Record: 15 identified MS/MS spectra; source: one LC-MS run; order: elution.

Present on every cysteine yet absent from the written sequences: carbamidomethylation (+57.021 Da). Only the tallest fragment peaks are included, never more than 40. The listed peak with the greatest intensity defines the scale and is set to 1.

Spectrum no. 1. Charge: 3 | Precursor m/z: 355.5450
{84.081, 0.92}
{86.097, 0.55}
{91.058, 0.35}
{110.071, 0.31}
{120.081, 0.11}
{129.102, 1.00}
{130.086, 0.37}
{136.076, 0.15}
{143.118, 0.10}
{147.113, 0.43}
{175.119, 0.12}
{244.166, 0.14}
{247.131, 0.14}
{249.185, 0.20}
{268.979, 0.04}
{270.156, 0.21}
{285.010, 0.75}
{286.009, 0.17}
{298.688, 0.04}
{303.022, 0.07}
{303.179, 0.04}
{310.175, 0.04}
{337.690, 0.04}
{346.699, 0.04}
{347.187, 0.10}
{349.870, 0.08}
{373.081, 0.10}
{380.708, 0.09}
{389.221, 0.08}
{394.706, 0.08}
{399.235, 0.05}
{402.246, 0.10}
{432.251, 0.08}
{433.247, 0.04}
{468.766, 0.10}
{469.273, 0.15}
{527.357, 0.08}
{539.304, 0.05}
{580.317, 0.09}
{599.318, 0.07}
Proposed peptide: KGNTHGPLIK 90%
Fragment ions: imm(K-NH3) at 84.081 | imm(L/I) at 86.097 | imm(H) at 110.071 | y1-H2O at 129.102 | y1-NH3 at 130.086 | y1 at 147.113 | parent-NH3³⁺ at 349.870 | b8-NH3²⁺ at 394.706 | y9²⁺ at 468.766 | y5 at 527.357

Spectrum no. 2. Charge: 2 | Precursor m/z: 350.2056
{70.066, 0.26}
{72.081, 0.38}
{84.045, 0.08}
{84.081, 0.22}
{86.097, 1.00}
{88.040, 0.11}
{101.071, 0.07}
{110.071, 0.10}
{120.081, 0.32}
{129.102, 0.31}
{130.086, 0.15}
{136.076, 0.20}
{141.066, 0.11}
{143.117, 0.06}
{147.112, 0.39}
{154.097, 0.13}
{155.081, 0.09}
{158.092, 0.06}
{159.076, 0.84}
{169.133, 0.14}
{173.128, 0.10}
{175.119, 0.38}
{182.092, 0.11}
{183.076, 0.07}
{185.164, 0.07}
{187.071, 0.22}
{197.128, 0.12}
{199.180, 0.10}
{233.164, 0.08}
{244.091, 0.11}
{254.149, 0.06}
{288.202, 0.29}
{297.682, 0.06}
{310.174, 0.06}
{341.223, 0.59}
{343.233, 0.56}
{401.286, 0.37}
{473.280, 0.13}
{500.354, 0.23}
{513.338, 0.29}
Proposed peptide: DAGLPVK 85% / something unlisted 15%
Fragment ions: imm(P) at 70.066 | imm(V) at 72.081 | imm(K-NH3) at 84.081 | imm(L/I) at 86.097 | a1 at 88.040 | y1-H2O at 129.102 | y1-NH3 at 130.086 | y1 at 147.112 | a2 at 159.076 | int PV-CO at 169.133 | b2 at 187.071 | int PV at 197.128 | b3 at 244.091 | y3 at 343.233 | y5 at 513.338

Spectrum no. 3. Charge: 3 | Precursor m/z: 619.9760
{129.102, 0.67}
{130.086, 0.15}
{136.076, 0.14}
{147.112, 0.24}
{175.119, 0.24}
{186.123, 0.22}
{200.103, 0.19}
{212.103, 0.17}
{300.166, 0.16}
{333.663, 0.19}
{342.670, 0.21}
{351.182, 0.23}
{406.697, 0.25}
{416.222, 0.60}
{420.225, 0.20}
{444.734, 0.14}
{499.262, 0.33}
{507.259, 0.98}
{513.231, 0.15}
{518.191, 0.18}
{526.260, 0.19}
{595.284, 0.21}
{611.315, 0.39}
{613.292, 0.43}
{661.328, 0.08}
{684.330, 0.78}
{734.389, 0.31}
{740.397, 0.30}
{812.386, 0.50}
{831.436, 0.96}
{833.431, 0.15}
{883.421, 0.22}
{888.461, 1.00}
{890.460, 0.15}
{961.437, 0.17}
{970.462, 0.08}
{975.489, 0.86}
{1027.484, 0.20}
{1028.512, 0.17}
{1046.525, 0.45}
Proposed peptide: GGGKPESAQASGPNISCLK 99%
Fragment ions: y1-H2O at 129.102 | y1-NH3 at 130.086 | y1 at 147.112 | int GK at 186.123 | int AQ at 200.103 | int PN at 212.103 | b4 at 300.166 | b8-H2O²⁺ at 333.663 | b8²⁺ at 342.670 | b9²⁺ at 406.697 | y7²⁺ at 416.222 | y3 at 420.225 | y8²⁺ at 444.734 | y4 at 507.259 | int PESAQ at 513.231 | b6 at 526.260 | b7-H2O at 595.284 | b7 at 613.292 | b8 at 684.330 | y6 at 734.389 | b9 at 812.386 | y7 at 831.436 | b10 at 883.421 | y8 at 888.461 | b11 at 970.462 | y9 at 975.489 | b12 at 1027.484 | y10-H2O at 1028.512 | y10 at 1046.525

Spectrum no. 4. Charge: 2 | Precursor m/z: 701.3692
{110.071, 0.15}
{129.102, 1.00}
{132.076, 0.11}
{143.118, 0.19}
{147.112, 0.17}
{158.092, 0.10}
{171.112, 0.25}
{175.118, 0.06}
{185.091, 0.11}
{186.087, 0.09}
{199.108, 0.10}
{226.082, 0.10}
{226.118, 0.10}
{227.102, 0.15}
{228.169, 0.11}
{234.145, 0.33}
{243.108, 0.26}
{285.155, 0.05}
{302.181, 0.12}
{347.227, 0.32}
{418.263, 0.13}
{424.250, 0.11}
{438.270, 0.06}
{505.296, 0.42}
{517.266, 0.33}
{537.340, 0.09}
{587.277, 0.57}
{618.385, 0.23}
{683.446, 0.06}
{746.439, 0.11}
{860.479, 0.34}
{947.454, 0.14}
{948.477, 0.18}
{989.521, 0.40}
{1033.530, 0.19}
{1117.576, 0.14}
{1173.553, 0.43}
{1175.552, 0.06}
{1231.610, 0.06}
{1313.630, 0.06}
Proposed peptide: VANQENQISALSK 99%
Fragment ions: y1-H2O at 129.102 | a2 at 143.118 | y1 at 147.112 | b2 at 171.112 | y2 at 234.145 | b3 at 285.155 | y3 at 347.227 | y4 at 418.263 | y5 at 505.296 | y6 at 618.385 | y7 at 746.439 | y8 at 860.479 | y9 at 989.521 | y10 at 1117.576 | y11 at 1231.610

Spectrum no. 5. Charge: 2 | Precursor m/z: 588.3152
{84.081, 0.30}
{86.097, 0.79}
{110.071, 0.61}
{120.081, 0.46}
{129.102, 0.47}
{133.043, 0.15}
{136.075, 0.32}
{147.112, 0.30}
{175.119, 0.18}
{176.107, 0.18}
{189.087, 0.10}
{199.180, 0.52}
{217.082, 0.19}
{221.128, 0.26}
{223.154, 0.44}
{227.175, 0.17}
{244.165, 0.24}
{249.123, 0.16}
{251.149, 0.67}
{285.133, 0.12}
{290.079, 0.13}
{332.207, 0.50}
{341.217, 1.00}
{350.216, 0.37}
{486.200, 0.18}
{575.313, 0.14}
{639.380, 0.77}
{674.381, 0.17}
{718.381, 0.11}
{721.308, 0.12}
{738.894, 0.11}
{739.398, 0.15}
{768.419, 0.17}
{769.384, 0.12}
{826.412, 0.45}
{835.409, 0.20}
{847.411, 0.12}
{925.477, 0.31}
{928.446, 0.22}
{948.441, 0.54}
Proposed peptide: HLVPCVEPPK 99%
Fragment ions: imm(K-NH3) at 84.081 | imm(L/I) at 86.097 | imm(H) at 110.071 | y1-H2O at 129.102 | imm(C(cam)) at 133.043 | y1 at 147.112 | a2 at 223.154 | y2 at 244.165 | b2 at 251.149 | b3-H2O at 332.207 | y3 at 341.217 | b3 at 350.216 | int PCVE at 486.200 | y7 at 826.412 | b7 at 835.409 | y8 at 925.477

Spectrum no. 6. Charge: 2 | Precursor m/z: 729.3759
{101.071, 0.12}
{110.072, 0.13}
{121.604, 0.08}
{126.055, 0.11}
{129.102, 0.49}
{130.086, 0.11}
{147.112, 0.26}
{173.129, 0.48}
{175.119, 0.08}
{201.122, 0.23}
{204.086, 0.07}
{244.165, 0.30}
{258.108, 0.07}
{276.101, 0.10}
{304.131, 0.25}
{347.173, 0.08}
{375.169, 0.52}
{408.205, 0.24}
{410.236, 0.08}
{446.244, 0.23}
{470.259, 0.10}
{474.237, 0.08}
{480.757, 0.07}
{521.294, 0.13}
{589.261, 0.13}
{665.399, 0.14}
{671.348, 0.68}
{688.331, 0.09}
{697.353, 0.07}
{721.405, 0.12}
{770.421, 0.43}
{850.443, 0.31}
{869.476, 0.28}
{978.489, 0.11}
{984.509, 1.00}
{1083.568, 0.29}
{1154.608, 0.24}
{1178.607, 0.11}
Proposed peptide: VGM[Oxidation]AVDVVGQAGNPK 99%
Fragment ions: imm(Q) at 101.071 | a2 at 129.102 | y1-NH3 at 130.086 | y1 at 147.112 | y2 at 244.165 | int GM[Oxidation]A at 276.101 | b3 at 304.131 | a4 at 347.173 | b4 at 375.169 | b5-CH4SO at 410.236 | a5 at 446.244 | b5 at 474.237 | b6 at 589.261 | y7 at 671.348 | b7 at 688.331 | y8 at 770.421 | y9 at 869.476 | y10 at 984.509 | y11 at 1083.568 | y12 at 1154.608

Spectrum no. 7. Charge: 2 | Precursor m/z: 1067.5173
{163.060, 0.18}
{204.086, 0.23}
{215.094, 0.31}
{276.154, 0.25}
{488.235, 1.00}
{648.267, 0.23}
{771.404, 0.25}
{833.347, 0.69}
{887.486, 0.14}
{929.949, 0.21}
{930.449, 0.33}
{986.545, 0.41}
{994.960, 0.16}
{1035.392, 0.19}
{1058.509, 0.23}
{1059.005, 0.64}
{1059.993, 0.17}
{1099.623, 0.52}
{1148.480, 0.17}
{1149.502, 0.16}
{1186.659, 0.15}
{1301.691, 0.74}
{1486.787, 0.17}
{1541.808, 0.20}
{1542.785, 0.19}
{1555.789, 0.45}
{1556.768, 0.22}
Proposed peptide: RKETVCIVLSDANCPDEK 90%
Fragment ions: y2 at 276.154 | y4 at 488.235 | y5 at 648.267 | y7 at 833.347 | b7 at 887.486 | b16²⁺ at 929.949 | b16²⁺ isotope at 930.449 | b8 at 986.545 | y9 at 1035.392 | parent-H2O²⁺ at 1058.509 | parent-NH3²⁺ at 1059.005 | b9 at 1099.623 | y10 at 1148.480 | b10 at 1186.659 | b11 at 1301.691 | b13 at 1486.787

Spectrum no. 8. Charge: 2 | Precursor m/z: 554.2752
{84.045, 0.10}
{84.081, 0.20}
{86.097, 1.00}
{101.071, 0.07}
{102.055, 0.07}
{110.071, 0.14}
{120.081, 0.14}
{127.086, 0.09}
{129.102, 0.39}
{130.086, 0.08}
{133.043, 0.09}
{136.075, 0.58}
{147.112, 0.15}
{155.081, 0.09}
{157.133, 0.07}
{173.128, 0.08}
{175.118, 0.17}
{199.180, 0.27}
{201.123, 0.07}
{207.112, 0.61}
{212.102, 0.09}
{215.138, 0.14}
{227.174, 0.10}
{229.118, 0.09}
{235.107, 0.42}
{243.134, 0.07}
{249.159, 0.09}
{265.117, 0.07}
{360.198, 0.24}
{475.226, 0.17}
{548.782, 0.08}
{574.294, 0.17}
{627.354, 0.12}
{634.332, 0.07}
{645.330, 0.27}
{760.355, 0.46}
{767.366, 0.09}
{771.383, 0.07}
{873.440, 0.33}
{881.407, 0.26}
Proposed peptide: AYLDAVDGQR 99%
Fragment ions: imm(Q-NH3) at 84.045 | imm(L/I) at 86.097 | imm(Q) at 101.071 | imm(Y) at 136.075 | y1 at 175.118 | int LD-CO at 201.123 | a2 at 207.112 | int LD at 229.118 | b2 at 235.107 | y3 at 360.198 | y4 at 475.226 | y5 at 574.294 | y6 at 645.330 | y7 at 760.355 | y8 at 873.440

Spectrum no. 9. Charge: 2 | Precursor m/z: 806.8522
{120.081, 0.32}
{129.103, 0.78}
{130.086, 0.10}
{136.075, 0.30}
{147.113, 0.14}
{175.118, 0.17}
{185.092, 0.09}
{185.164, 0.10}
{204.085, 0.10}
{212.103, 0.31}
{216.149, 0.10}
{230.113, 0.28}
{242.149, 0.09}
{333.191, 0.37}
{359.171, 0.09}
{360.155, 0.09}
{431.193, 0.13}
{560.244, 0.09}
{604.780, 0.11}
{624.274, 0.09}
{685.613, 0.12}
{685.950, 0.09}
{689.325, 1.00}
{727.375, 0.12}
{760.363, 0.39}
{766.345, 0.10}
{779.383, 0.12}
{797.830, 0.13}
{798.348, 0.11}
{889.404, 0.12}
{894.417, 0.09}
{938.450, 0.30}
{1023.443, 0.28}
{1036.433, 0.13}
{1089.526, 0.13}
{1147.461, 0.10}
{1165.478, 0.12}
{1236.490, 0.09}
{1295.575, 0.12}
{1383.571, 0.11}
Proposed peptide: QTFAEM[Oxidation]EAPSGDWK 99%
Fragment ions: imm(F) at 120.081 | y1-H2O at 129.103 | y1-NH3 at 130.086 | y1 at 147.113 | int PS at 185.092 | b2-H2O at 212.103 | b2 at 230.113 | y2 at 333.191 | b3-H2O at 359.171 | b3-NH3 at 360.155 | b4-NH3 at 431.193 | y6 at 689.325 | y7 at 760.363 | parent-NH3²⁺ at 798.348 | y8 at 889.404 | y9 at 1036.433 | b11-H2O at 1147.461 | b11 at 1165.478 | y12 at 1383.571

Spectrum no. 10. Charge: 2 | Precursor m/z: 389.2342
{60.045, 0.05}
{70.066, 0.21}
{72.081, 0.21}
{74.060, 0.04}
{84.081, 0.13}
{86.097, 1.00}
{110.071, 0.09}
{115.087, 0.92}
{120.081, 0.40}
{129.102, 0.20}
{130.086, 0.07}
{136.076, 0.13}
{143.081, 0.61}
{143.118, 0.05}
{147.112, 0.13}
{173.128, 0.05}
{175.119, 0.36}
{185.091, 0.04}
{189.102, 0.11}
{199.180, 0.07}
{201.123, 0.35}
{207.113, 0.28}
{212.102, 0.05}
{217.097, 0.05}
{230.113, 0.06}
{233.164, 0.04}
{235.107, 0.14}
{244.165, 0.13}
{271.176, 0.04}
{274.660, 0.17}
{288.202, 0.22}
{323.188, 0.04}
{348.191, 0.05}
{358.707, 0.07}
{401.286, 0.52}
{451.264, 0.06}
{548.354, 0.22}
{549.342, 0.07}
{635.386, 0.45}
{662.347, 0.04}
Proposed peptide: AASFLLR 99%
Fragment ions: imm(S) at 60.045 | imm(L/I) at 86.097 | a2 at 115.087 | imm(F) at 120.081 | b2 at 143.081 | y1 at 175.119 | int SF-CO at 207.113 | b3-H2O at 212.102 | int SF-H2O at 217.097 | b3 at 230.113 | int SF at 235.107 | y2-NH3 at 271.176 | y2 at 288.202 | int SFL at 348.191 | y3 at 401.286 | y4 at 548.354 | y5 at 635.386

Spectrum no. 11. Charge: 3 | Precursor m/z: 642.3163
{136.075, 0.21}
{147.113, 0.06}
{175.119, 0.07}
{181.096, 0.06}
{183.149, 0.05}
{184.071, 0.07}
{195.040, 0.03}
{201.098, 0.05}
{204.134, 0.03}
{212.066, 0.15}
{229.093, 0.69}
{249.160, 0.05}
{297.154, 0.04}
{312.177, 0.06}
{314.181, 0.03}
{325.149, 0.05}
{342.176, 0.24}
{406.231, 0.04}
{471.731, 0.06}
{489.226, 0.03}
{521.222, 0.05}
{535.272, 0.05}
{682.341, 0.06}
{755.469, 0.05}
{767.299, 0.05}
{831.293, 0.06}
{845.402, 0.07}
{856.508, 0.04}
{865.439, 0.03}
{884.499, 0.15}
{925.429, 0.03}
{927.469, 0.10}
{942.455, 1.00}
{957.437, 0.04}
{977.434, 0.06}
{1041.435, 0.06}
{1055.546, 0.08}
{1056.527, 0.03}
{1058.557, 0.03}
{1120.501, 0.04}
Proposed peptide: FLRPQLEPIM[Oxidation]EM[Oxidation]CTK 90%
Fragment ions: y1 at 147.113 | y8-CH4SO²⁺ at 489.226 | y8²⁺ at 521.222 | b6 at 755.469 | y6-CH4SO at 767.299 | y6 at 831.293 | b7 at 884.499 | y8-CH4SO at 977.434 | y8 at 1041.435

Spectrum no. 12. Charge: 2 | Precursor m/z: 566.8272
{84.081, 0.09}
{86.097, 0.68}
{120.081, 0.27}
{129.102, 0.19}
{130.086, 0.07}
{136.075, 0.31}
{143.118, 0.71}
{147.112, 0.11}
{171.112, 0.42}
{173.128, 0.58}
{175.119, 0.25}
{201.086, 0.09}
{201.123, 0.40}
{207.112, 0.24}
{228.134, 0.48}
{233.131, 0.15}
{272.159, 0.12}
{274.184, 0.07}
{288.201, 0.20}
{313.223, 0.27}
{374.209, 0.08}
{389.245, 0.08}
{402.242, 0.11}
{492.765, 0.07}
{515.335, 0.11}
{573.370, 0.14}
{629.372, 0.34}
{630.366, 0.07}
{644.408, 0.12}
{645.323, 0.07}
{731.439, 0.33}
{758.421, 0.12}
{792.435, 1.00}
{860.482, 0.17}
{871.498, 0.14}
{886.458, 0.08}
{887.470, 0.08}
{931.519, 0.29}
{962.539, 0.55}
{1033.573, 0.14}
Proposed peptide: VAGIYNLQVR 99%
Fragment ions: imm(L/I) at 86.097 | imm(Y) at 136.075 | a2 at 143.118 | b2 at 171.112 | y1 at 175.119 | b3 at 228.134 | y2 at 274.184 | y3 at 402.242 | y5 at 629.372 | y6 at 792.435 | y8 at 962.539 | y9 at 1033.573

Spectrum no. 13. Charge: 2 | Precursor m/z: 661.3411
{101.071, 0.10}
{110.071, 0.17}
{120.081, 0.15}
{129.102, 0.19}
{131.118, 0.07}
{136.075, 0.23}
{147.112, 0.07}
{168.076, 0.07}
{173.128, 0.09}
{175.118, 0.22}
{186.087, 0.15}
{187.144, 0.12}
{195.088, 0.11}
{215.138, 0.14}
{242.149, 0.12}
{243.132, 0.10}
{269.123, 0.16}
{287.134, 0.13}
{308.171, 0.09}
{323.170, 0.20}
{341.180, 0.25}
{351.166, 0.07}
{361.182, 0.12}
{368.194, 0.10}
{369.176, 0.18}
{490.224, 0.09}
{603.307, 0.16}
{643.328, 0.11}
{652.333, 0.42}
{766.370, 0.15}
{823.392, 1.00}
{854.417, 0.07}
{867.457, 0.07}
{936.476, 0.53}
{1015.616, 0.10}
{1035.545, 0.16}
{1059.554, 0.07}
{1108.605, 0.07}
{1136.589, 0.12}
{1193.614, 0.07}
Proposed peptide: QGTVLGYIEGER 99%
Fragment ions: a1 at 101.071 | imm(Y) at 136.075 | b2-H2O at 168.076 | y1 at 175.118 | b2 at 186.087 | int IE-CO at 215.138 | int IE at 243.132 | b3-H2O at 269.123 | b3 at 287.134 | y3 at 361.182 | b4-H2O at 368.194 | b4-NH3 at 369.176 | y4 at 490.224 | y5 at 603.307 | parent-H2O²⁺ at 652.333 | y6 at 766.370 | y7 at 823.392 | y8 at 936.476 | y9 at 1035.545 | y10 at 1136.589 | y11 at 1193.614

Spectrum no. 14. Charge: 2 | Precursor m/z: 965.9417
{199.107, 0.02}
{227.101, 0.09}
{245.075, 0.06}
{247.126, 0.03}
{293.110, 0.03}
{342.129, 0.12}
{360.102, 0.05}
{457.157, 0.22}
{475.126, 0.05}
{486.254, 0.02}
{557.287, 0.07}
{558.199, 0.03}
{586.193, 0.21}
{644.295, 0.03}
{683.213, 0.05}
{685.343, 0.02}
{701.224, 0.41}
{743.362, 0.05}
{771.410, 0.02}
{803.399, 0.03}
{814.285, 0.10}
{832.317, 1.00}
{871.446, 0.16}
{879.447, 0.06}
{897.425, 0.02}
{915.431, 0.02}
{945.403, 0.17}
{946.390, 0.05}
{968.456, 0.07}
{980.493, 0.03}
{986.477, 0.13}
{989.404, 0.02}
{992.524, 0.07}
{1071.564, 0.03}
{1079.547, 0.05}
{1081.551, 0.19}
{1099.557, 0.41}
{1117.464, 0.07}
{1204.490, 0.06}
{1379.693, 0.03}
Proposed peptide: DLKEAQETALPEDDEDL 90%
Fragment ions: int PE-CO at 199.107 | int PE at 227.101 | int ED at 245.075 | y2 at 247.126 | int PED at 342.129 | int EDD at 360.102 | int PEDD at 457.157 | int DDED at 475.126 | b4 at 486.254 | b5 at 557.287 | int PEDDE at 586.193 | b6 at 685.343 | int PEDDED at 701.224 | y7 at 832.317 | b8-H2O at 897.425 | b8 at 915.431 | y8 at 945.403 | b9-H2O at 968.456 | b9 at 986.477 | a10 at 1071.564 | b10-H2O at 1081.551 | b10 at 1099.557 | y10 at 1117.464

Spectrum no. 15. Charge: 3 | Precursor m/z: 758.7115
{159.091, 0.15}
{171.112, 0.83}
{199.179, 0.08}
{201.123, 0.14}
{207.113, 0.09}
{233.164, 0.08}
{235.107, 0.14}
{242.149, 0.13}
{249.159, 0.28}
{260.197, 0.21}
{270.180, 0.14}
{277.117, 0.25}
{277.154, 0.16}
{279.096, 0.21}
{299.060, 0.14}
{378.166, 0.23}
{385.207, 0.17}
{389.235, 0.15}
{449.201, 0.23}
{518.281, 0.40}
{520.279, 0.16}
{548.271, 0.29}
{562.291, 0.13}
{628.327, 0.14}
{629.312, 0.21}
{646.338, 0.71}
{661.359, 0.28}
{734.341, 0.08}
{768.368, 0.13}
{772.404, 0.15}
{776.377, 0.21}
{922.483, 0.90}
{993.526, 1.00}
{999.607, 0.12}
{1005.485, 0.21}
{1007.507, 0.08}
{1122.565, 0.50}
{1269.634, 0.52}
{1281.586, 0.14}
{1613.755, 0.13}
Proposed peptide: AVVDYIDTQFEAYLQEELK 99%
Fragment ions: b2 at 171.112 | int AY-CO at 207.113 | int AY at 235.107 | int LQ at 242.149 | int YI-CO at 249.159 | y2 at 260.197 | b3 at 270.180 | int FE at 277.117 | int YI at 277.154 | int DY at 279.096 | int VDY at 378.166 | b4 at 385.207 | y3 at 389.235 | y4 at 518.281 | a5 at 520.279 | b5 at 548.271 | y5-H2O at 628.327 | y5-NH3 at 629.312 | y5 at 646.338 | b6 at 661.359 | b7 at 776.377 | y7 at 922.483 | y8 at 993.526 | b9 at 1005.485 | y9 at 1122.565 | y10 at 1269.634 | b11 at 1281.586 | y13 at 1613.755

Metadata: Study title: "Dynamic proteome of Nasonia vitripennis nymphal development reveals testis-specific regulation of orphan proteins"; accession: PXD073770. In terms of species, the sample is from Nasonia vitripennis. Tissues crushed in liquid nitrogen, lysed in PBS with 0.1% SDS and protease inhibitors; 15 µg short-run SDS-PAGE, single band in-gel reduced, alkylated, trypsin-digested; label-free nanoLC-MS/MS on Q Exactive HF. Protein digestion was performed with trypsin. Spectrometer: Q Exactive HF.